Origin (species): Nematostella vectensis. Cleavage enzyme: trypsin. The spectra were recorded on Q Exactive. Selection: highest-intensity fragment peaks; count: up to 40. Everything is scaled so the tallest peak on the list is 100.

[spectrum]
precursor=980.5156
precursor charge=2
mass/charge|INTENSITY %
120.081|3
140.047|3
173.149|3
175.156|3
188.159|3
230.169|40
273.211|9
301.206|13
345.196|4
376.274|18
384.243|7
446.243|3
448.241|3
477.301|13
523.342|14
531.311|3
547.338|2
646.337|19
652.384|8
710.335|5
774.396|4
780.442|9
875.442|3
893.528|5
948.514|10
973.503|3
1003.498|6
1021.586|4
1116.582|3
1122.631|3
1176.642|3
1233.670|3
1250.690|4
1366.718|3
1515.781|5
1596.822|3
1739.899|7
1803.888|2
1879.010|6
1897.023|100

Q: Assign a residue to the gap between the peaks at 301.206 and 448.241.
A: They sit 147.035 apart, and that matches methionine (M) with oxidation (residue mass 147.035).

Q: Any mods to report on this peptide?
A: Yes, the peptide has a TMT 6/10/11-plex tag on the N-terminus, oxidation on M2 and a TMT 6/10/11-plex tag on K12.

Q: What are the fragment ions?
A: 120.081 is F immonium | 230.169 is whole tag | 273.211 is a1 | 301.206 is b1 | 376.274 is y1 | 384.243 is b2-CH4SO | 448.241 is b2 | 523.342 is y2 | 531.311 is b3-CH4SO | 646.337 is b4-CH4SO | 652.384 is y3 | 710.335 is b4 | 774.396 is b5-CH4SO | 780.442 is y4 | 875.442 is b6-CH4SO | 893.528 is y5 | 948.514 is prec-CH4SO²⁺ | 1003.498 is b7-CH4SO | 1021.586 is y6 | 1116.582 is b8-CH4SO | 1122.631 is y7 | 1233.670 is y8-NH3 | 1250.690 is y8

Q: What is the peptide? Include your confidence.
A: (tmt)-AM(ox)FDQTQIQEFK(tmt)
Match confidence: firm, 99%

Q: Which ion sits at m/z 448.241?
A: The m/z 448.241 peak is b2, meaning the first 2 residues (AM), charge 1+.

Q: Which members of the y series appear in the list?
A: y1, y2, y3, y4, y5, y6, y7 and y8.